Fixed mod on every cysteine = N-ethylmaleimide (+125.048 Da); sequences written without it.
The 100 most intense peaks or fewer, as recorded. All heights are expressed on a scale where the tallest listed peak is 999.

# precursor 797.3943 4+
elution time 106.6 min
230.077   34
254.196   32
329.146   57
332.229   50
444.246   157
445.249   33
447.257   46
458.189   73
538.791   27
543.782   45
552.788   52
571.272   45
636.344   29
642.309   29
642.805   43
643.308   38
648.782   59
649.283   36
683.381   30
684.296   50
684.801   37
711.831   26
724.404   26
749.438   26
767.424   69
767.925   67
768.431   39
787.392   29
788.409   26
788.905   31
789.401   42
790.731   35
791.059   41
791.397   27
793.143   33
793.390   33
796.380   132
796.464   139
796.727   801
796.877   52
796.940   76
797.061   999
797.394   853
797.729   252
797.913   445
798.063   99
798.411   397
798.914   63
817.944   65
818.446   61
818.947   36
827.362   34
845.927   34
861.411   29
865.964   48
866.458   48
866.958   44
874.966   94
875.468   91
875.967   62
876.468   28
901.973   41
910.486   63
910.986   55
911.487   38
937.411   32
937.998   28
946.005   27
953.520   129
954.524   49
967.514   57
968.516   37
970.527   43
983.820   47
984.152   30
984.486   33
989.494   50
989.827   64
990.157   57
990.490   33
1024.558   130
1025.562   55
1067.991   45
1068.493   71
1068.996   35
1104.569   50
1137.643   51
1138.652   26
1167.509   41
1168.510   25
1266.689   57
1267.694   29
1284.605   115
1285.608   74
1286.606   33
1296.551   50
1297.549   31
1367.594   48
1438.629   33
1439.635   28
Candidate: GYGFVHFETEEAANTSIDKVNGM(+15.99)LLN(+0.98)GKK
Confidence in the match: 95%
Modifications: oxidation on M23 and deamidation on N26; Formula: C140H216N36O47S; Share of listed intensity explained: 34%; Bond coverage: 9 of 28; Species: Drosophila melanogaster
Ion assignments: 332.229 -> y3, 444.246 -> SIDK internal, 445.249 -> SIDK internal+i, 447.257 -> y4, 648.782 -> b11²⁺, 649.283 -> b11²⁺+i, 684.296 -> b12²⁺, 684.801 -> b12²⁺+i, 767.424 -> y14²⁺, 767.925 -> y14²⁺+i, 768.431 -> y14²⁺+2i, 793.143 -> precursor-NH3⁴⁺, 793.390 -> precursor-NH3⁴⁺+i, 797.394 -> precursor⁴⁺, 817.944 -> y15²⁺, 818.446 -> y15²⁺+i, 818.947 -> y15²⁺+2i, 827.362 -> b15²⁺, 865.964 -> y16-H2O²⁺, 866.458 -> y16-H2O²⁺+i, 866.958 -> y16-H2O²⁺+2i, 874.966 -> y16²⁺, 875.468 -> y16²⁺+i, 875.967 -> y16²⁺+2i, 876.468 -> y16²⁺+3i, 901.973 -> y17-NH3²⁺, 910.486 -> y17²⁺, 910.986 -> y17²⁺+i, 911.487 -> y17²⁺+2i, 946.005 -> y18²⁺, 989.494 -> y27³⁺, 989.827 -> y27³⁺+i, 990.157 -> y27³⁺+2i, 990.490 -> y27³⁺+3i, 1167.509 -> b10, 1168.510 -> b10+i, 1296.551 -> b11, 1297.549 -> b11+i, 1367.594 -> b12, 1438.629 -> b13, 1439.635 -> b13+i

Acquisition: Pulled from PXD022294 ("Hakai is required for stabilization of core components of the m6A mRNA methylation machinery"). In terms of species, the sample is from Drosophila melanogaster. The sample: strain: S2R+; material: cells; silac mix: Hakai knockdown (heavy) vs lacZ control knockdown (light), forward. The digest was prepared with trypsin. MS2 spectra: HCD, acquired on Q Exactive Plus.